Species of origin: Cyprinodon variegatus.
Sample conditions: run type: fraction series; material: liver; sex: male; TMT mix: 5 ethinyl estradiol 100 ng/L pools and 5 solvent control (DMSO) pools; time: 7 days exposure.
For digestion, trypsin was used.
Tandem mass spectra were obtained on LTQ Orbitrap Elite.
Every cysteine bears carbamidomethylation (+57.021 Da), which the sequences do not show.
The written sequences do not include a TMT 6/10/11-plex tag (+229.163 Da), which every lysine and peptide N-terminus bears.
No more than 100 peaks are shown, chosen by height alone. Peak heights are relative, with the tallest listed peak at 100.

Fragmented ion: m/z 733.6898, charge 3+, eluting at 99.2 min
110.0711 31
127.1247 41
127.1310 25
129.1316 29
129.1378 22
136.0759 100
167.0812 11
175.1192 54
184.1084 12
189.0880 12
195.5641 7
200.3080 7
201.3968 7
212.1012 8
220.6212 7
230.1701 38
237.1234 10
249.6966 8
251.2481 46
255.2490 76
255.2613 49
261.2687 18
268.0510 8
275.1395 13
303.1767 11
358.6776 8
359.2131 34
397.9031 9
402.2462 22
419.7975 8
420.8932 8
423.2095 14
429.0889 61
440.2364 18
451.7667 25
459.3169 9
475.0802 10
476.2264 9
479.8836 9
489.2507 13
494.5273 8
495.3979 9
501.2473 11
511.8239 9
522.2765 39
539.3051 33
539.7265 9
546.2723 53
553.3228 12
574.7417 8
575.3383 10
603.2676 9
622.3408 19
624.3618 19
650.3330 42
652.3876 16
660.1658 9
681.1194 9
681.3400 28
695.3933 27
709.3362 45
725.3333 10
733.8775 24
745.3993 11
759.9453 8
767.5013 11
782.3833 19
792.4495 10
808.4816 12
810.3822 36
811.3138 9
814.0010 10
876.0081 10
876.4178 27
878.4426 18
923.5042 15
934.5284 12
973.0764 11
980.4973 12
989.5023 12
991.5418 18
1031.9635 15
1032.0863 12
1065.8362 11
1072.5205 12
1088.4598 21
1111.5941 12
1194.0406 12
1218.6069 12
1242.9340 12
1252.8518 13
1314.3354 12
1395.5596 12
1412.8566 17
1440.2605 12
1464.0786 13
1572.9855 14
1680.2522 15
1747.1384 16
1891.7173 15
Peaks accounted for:
110.0711: imm(H)
127.1247: tag reporter
127.1310: tag reporter
129.1316: tag reporter
129.1378: tag reporter
136.0759: imm(Y)
175.1192: y1
220.6212: y3++
230.1701: intact tag
303.1767: y2
423.2095: y3-NH3
440.2364: y3
489.2507: b3
546.2723: b4
553.3228: y4
624.3618: y5
681.3400: a5
695.3933: y6
709.3362: b5
782.3833: a6
808.4816: y7
810.3822: b6
923.5042: y8
1088.4598: b8
1111.5941: y10
Best match: SDGGYTYDTSDLAALHQR 99%
Calculated mass: 2198.0443 Da
Precursor error: +1.5 ppm
Intensity explained: 37%
Protein: Arginine--tRNA ligase, cytoplasmic (A0A3Q2DE16)
Protein positions: 378-395
Protein's organism: Cyprinodon variegatus
Residues whose order the peaks leave open: S1-G3, Y7-D8, T9-S10